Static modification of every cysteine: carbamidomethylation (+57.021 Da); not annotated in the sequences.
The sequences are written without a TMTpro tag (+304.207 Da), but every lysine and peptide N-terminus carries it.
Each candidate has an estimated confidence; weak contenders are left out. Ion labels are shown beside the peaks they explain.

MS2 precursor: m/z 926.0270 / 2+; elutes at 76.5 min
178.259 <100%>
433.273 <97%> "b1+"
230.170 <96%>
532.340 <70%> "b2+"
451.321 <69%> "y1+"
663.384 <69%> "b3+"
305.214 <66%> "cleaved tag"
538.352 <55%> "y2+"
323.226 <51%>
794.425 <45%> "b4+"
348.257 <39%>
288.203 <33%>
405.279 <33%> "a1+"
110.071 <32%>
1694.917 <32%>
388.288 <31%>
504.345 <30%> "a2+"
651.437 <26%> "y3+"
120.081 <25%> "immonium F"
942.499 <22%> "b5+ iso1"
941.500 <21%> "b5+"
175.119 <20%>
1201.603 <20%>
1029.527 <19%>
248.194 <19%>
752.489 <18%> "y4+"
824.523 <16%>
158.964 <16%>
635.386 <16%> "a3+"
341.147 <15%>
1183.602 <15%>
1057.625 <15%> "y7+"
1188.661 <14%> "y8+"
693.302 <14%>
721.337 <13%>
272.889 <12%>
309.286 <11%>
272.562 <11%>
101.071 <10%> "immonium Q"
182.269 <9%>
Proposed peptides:
  QVMMFSATLSK - near certain, 99%
Mass error: +5.6 ppm; Intensity explained: 53%; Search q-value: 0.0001; Protein: Spliceosome RNA helicase Ddx39b (Ddx39b, Q9Z1N5); Position in protein: 223-233; Stretches of unproven order: S6-A7

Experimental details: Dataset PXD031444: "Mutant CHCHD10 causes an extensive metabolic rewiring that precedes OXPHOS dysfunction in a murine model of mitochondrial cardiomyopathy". Source species: Mus musculus. Sample conditions: material: heart. Proteolysis: trypsin. Measured on Orbitrap Fusion Lumos (HCD).